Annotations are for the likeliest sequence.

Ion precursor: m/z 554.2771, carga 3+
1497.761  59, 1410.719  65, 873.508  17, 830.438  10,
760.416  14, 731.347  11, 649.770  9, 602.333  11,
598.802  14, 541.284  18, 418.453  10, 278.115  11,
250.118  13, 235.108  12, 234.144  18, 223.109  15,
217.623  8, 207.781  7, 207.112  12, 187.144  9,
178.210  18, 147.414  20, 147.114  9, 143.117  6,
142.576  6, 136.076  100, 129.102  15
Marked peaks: y1-H2O at 129.102 | immonium Y at 136.076 | y1 at 147.114 | a2 at 223.109 | y2 at 234.144 | y9 2+ at 541.284 | y10 2+ at 598.802 | y12 at 1410.719 | y13 at 1497.761
Hits:
1) YSTLDSRFNTLESK (0.90)
Modifications: none
Molecular formula: C72H113N19O26
Calculated monoisotopic mass: 1659.8104 Da
Error: -0.6 ppm
Share of listed intensity explained: 60%
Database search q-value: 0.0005
Observed mass: 1659.809 Da

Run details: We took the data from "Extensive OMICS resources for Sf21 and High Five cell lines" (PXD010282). The study covers Spodoptera frugiperda and Trichoplusia ni. Conditions of this sample: strain: High Five; material: cells; extract: tryptic peptides, high pH reversed-phase prefractionated; method: MaxQuant Andromeda peak list, HCD FTMS. Enzyme used for proteolysis: trypsin. Note that fragments of known charge are reported as if singly charged.